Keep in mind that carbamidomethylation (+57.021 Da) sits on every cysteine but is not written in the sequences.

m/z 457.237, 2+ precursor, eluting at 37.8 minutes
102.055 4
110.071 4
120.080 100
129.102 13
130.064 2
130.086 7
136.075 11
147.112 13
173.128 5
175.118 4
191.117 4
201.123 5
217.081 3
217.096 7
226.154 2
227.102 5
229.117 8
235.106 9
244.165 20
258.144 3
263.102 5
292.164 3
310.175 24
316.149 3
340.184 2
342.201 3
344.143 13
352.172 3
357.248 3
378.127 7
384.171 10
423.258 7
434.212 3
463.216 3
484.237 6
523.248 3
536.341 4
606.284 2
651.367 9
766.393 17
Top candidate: FDDIIYK (prob. 99%)
Modifications: none; Elemental formula: C44H64N8O13; Explained intensity: 71%; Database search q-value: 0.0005; Measured neutral mass: 912.459 Da; Cleavage: one end was not made by the enzyme
What each peak is:
102.055 4 unknown
110.071 4 unknown
120.080 100 imm F
129.102 13 y1-H2O
130.064 2 unknown
130.086 7 y1-NH3
136.075 11 imm Y
147.112 13 y1
173.128 5 unknown
175.118 4 unknown
191.117 4 unknown
201.123 5 internal DI-CO
217.081 3 unknown
217.096 7 unknown
226.154 2 unknown
227.102 5 unknown
229.117 8 internal DI
235.106 9 a2
244.165 20 unknown
258.144 3 unknown
263.102 5 b2
292.164 3 y2-H2O
310.175 24 y2
316.149 3 unknown
340.184 2 unknown
342.201 3 internal DII
344.143 13 internal DDI
352.172 3 unknown
357.248 3 unknown
378.127 7 b3
384.171 10 unknown
423.258 7 y3
434.212 3 unknown
463.216 3 unknown
484.237 6 unknown
523.248 3 unknown
536.341 4 y4
606.284 2 unknown
651.367 9 y5
766.393 17 y6

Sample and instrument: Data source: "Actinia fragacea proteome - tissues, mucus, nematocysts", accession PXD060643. Source organism: Actinia fragacea. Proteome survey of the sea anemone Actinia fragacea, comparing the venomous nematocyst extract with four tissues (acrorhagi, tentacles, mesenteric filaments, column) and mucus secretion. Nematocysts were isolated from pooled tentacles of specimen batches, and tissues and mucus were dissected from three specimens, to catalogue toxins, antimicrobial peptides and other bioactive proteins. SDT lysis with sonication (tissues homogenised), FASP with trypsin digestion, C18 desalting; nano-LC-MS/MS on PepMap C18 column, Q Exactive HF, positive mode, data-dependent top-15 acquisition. Sample details: extract: SDT buffer protein extract, trypsin digest. Protease: trypsin. The mass spectrometer used for acquisition was Q Exactive HF.